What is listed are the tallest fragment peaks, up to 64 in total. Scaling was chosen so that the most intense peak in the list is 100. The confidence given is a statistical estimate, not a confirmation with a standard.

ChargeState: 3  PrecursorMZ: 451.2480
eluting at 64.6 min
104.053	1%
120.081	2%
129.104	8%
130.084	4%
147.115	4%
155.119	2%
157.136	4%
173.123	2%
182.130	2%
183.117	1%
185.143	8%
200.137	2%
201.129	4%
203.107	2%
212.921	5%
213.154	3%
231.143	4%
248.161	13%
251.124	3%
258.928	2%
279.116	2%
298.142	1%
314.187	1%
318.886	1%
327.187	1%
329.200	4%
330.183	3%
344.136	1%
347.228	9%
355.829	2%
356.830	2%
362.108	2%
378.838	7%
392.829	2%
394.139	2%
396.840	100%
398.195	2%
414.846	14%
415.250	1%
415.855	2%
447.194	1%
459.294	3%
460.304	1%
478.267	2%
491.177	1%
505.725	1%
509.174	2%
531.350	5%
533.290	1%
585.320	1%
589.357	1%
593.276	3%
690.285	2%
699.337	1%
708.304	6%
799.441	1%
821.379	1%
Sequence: KAFMDDLAIVTK
Match confidence: 99%
Modifications: none; Elemental formula: C61H102N14O18S; Intensity explained: 23%; Bonds covered: 8 of 11; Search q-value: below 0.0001; Organism: Corynebacterium glutamicum; Precursor neutral mass: 1350.722 Da
Fragment assignments:
| m/z | ion |
|---|---|
| 248.161 | y2 |
| 347.228 | y3 |
| 708.304 | b6 |
| 531.350 | y5 |
| 130.084 | y1-NH3 |
| 147.115 | y1 |
| 329.200 | b3-H2O |
| 593.276 | b5 |
| 330.183 | b3-NH3 |
| 200.137 | b2 |
| 120.081 | Imm-F |
| 182.130 | b2-H2O |
| 690.285 | b6-H2O |
| 104.053 | Imm-M |
| 460.304 | y4 |
| 821.379 | b7 |

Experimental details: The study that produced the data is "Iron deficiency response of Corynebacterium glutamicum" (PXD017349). The specimen is from Corynebacterium glutamicum ATCC 13032. The sample: strain: ATCC 13032; genotype: wild type; material: cells; medium: glucose minimal medium; time: late exponential phase; treatment: regular iron; dose: 36 µM iron. The enzyme used for digestion was trypsin. For these measurements the instrument was TripleTOF 6600.